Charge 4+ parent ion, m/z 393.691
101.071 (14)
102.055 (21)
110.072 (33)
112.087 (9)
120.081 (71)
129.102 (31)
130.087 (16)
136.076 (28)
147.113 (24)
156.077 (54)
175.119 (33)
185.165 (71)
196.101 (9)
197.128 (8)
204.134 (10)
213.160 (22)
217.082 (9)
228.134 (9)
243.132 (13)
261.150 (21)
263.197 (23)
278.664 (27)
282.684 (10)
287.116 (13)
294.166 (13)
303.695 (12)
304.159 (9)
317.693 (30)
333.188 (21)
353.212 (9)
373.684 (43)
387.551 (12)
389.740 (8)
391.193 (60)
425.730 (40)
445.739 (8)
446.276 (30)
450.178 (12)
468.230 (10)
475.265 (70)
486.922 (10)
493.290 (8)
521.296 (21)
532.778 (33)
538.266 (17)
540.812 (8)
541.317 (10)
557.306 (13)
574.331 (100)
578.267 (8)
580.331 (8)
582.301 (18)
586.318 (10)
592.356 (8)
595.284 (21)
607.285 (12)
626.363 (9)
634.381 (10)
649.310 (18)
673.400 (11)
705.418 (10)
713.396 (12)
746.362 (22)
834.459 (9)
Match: RHLNLAENSSYMH
Est. probability: 0.99
Molecular formula: C66H102N22O21S
Explained intensity: 21%
Cleavages seen: 8 of 12
Species: Mus musculus
Observed mass: 1570.735 Da
Peptide ends: one end was not made by the enzyme
Order taken from the database: R1-H2, L3-N4, N8-S10
Fragment assignments: imm. E = 102.06, imm. H = 110.07, imm. R-17 = 112.09, imm. Y = 136.08, y1 = 156.08, b4^2 = 261.15, y2 = 287.12, b2 = 294.17, b5^2 = 317.69, b6^2 = 353.21, y3 = 450.18, b4 = 521.30, b5 = 634.38, b6 = 705.42, b7 = 834.46

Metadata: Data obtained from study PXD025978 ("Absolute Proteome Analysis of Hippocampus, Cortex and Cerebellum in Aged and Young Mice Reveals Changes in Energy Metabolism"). The origin of the sample is Mus musculus. Sample conditions: strain: C57BL/10J; extract: SDS lysate, MED FASP LysC and trypsin digest. The protease used was trypsin. Mass spectrometer: Q Exactive HF. Fragmentation method: HCD.